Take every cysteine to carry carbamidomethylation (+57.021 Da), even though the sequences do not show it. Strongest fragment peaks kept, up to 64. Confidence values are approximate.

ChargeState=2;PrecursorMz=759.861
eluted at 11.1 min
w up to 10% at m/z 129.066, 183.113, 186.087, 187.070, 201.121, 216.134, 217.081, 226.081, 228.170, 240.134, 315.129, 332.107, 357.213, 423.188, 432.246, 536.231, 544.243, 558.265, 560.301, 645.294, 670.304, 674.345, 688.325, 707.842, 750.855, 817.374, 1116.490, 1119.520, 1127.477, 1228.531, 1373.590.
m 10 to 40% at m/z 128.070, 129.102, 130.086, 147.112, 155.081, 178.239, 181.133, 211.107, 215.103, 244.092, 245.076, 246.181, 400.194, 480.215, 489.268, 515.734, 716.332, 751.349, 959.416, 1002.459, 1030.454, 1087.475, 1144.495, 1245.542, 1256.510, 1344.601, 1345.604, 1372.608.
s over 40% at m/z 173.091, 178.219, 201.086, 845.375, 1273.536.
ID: RQDASSAENAGGEVK (99%)
Observed mass: 1517.707 Da
Order not fixed by the main ion series: R1-D3, A4-S5
Peak labels:
147.112: y1
246.181: y2
432.246: y4
489.268: y5
560.301: y6
674.345: y7
1119.520: y12
400.194: b3
558.265: b5
645.294: b6
716.332: b7
845.375: b8
423.188: b8++
959.416: b9
480.215: b9++
1030.454: b10
515.734: b10++
1087.475: b11
544.243: b11++
1144.495: b12
1273.536: b13
1372.608: b14
129.102: y1-H2O
130.086: y1-NH3
228.170: y2-H2O
357.213: y3-H2O
1344.601: y14-H2O
1127.477: b12-NH3
1256.510: b13-NH3
817.374: a8
1002.459: a10
1245.542: a13
750.855: parent-H2O++
751.349: parent-NH3++
129.066: int AG
173.091: int AE-CO
186.087: int NA
187.070: int DA
201.086: int AE
244.092: int QD
315.129: int QDA
1345.604: y14-H2O M+1

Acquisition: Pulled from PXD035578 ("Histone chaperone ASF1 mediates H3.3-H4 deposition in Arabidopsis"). This one is from Arabidopsis thaliana. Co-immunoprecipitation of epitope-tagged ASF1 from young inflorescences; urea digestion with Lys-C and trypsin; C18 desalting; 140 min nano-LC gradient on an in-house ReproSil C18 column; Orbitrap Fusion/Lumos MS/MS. Conditions of this sample: strain: Col-0; method: IP-MS, 140 min gradient, Orbitrap. Digest: trypsin. Fragment ions were generated by HCD.